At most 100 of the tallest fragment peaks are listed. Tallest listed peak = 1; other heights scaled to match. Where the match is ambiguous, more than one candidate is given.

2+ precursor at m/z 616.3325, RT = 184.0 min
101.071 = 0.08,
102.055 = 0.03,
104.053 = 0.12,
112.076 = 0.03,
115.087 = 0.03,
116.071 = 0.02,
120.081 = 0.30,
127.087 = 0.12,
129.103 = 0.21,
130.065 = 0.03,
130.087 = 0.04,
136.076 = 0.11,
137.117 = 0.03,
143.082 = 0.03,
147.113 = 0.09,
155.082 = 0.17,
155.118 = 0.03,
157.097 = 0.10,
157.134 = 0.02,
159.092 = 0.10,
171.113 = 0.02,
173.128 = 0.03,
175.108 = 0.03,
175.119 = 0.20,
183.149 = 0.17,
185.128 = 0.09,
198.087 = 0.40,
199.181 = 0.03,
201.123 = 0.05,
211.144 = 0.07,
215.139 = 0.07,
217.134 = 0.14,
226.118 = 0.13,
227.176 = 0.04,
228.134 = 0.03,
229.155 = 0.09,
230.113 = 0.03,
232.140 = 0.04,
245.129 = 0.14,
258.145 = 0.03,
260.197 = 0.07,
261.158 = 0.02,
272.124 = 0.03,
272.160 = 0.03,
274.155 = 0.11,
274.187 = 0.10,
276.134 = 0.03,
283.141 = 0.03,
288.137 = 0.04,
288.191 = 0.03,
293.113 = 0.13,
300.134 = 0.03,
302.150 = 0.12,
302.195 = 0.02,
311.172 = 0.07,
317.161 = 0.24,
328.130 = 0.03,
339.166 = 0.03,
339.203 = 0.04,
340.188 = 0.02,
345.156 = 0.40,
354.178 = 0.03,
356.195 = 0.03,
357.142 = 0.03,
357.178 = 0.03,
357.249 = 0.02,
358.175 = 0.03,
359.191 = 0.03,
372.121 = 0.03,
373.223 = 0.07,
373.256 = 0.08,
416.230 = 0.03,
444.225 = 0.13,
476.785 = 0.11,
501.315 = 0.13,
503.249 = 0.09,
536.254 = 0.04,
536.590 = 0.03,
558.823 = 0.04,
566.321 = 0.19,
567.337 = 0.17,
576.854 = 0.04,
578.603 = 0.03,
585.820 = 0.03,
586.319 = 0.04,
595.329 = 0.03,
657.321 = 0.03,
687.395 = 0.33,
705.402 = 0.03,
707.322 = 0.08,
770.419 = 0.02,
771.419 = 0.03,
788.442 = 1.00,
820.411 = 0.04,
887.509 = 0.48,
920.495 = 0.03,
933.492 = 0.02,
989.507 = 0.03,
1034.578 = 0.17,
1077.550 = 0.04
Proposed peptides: {"(carb)-GPFVTWQVVR": "99%"}
Mods: carbamylation on the N-terminus
Formula: C58H86N16O14
Monoisotopic mass: 1230.6509 Da
Source protein: General transcription factor 3C polypeptide 1 (GTF3C1, Q12789)
Peak annotations: Imm-Q 101.071, Imm-F 120.081, Imm-W 159.092, int VT-CO 173.128, y1 175.119, b2 198.087, int VT 201.123, int PF-CO 217.134, int QV 228.134, int PF 245.129, y2 274.187, int TW 288.137, a3 317.161, b3 345.156, y3 373.256, a4 416.230, b4 444.225, y4 501.315, y9(2+) 566.321, y5 687.395, y6-NH3 771.419, y6 788.442, y7 887.509, y8 1034.578

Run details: Source species: Homo sapiens. Conditions of this sample: material: cells; strain: 143B.TK- and its rho0 derivative (mixed); method: SILAC labelling, Q Exactive; silac mix: rho0 cells versus parental 143B.TK- cells. Enzyme: trypsin. Fragmentation: HCD.